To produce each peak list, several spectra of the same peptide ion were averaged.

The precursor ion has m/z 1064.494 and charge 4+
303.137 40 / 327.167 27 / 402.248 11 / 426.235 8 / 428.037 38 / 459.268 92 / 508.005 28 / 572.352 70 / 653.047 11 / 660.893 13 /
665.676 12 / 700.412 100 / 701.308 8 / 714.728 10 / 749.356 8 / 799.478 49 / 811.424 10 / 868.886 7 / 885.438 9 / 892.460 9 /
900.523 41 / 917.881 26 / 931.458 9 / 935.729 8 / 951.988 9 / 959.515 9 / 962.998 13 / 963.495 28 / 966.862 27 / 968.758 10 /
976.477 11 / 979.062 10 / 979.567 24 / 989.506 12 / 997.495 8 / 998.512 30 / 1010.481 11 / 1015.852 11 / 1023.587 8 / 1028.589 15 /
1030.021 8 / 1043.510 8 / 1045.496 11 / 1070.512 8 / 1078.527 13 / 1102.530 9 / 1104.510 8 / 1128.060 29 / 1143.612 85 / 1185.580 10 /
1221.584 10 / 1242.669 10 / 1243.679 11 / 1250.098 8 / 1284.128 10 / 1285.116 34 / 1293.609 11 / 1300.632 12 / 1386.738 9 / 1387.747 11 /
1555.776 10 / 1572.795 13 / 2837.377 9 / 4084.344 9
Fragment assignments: 700.412 (y6), 459.268 (y4), 1143.612 (y10), 572.352 (y5), 799.478 (y7), 900.523 (y8), 1028.589 (y9), 1572.795 (y15), 1387.747 (y13 isotope), 1243.679 (y11 isotope), 402.248 (y3), 1242.669 (y11), 1555.776 (y15-NH3), 1386.738 (y13)
Proposed peptide: E(-18.01)TT(+79.97)PTT(+79.97)VNGGTVHFKGEVVNAAC(+57.02)AVDAGSVDQTVQLGQVR [speculative, 20%]; E(-18.01)TT(+79.97)PTTVNGGT(+79.97)VHFKGEVVNAAC(+57.02)AVDAGSVDQTVQLGQVR [speculative, 20%]; E(-18.01)TT(+79.97)PT(+79.97)TVNGGTVHFKGEVVNAAC(+57.02)AVDAGSVDQTVQLGQVR [speculative, 15%]; E(-18.01)T(+79.97)T(+79.97)PTTVNGGTVHFKGEVVNAAC(+57.02)AVDAGSVDQTVQLGQVR [speculative, 10%]

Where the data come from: The sample is from Escherichia coli. Which fragmentation method? HCD.